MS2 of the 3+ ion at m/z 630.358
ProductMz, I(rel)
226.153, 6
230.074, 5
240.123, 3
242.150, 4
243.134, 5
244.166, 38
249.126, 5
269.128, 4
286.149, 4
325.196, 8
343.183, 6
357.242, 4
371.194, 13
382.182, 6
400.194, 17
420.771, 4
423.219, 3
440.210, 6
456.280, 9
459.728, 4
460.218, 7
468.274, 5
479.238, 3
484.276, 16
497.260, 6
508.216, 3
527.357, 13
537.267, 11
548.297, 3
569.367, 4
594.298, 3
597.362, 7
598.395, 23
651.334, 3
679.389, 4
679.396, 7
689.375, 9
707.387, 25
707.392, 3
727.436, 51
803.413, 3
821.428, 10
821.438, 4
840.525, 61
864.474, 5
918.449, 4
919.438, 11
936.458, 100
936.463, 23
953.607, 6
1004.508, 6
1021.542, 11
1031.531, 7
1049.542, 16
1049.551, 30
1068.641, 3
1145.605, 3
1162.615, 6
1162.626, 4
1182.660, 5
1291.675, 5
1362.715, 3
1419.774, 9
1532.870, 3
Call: ERNPPLNDIIEAGLIPK (prob. 99%)
Modifications: none | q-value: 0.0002 | Neutral mass: 1888.052 Da
Explained peaks: 244.166 y2, 527.357 y5, 598.395 y6, 727.436 y7, 840.525 y8, 420.771 y8 2+, 953.607 y9, 1068.641 y10, 1182.660 y11, 286.149 b2, 400.194 b3, 249.126 b4 2+, 594.298 b5, 707.387 b6, 821.428 b7, 936.458 b8, 1049.542 b9, 1162.626 b10, 1291.675 b11, 1362.715 b12, 269.128 b2-NH3, 382.182 b3-H2O, 479.238 b4-H2O, 240.123 b4-H2O 2+, 689.375 b6-H2O, 803.413 b7-H2O, 918.449 b8-H2O, 919.438 b8-NH3, 459.728 b8-H2O 2+, 460.218 b8-NH3 2+, 1031.531 b9-H2O, 1145.605 b10-NH3, 679.389 a6, 1021.542 a9, 242.150 internal-AGL, 243.134 internal-IE, 371.194 internal-IEAG, 537.267 internal-PPLND

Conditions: Taxonomy: Xenopus laevis. Proteins were cut into peptides with trypsin. Instrument of acquisition: TripleTOF 4600.